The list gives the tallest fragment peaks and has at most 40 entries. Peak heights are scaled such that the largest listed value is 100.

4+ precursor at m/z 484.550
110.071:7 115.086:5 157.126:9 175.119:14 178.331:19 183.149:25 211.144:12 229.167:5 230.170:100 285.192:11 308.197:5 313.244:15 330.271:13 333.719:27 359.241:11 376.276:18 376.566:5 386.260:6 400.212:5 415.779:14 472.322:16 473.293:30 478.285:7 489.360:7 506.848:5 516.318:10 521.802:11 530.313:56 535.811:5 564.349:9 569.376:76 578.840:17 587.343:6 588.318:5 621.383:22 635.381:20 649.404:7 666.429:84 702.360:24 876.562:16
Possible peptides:
#1 NDK[TMT6plex]DK[TMT6plex]PLPPLLAR [0.99]
PTMs: a TMT 6/10/11-plex tag on K3 and a TMT 6/10/11-plex tag on K5; Elemental formula: C82[13C]8H153N21[15N]2O23; Theoretical neutral mass: 1934.1719 Da; Share of listed intensity explained: 75%; Protein match: Chromodomain-helicase-DNA-binding protein 4 (CHD4, Q14839); Location: 1394-1406; Precursor neutral mass: 1934.171 Da; Order taken from the database: N1-D4, L11-A12
Peak assignments: 230.170 tag ion, 666.429 y6, 569.376 y5, 530.313 b5(2+), 473.293 int. DK[TMT6plex], 333.719 y6(2+), 183.149 int. PL-CO, 702.360 b4, 635.381 b7(2+), 578.840 b6(2+), 876.562 y8, 472.322 y4, 175.119 y1, 211.144 int. PL, 285.192 y5(2+), 521.802 b5-NH3(2+), 359.241 y3, 649.404 y6-NH3, 588.318 int. DK[TMT6plex]D, 308.197 int. PLP

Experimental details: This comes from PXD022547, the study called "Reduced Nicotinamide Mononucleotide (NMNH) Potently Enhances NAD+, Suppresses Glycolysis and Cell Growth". The specimen is from Homo sapiens. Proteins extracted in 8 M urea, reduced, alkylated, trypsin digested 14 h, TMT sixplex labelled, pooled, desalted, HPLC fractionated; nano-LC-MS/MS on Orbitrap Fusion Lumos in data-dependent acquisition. Digestion enzyme: trypsin. Setup: Orbitrap Fusion Lumos, HCD.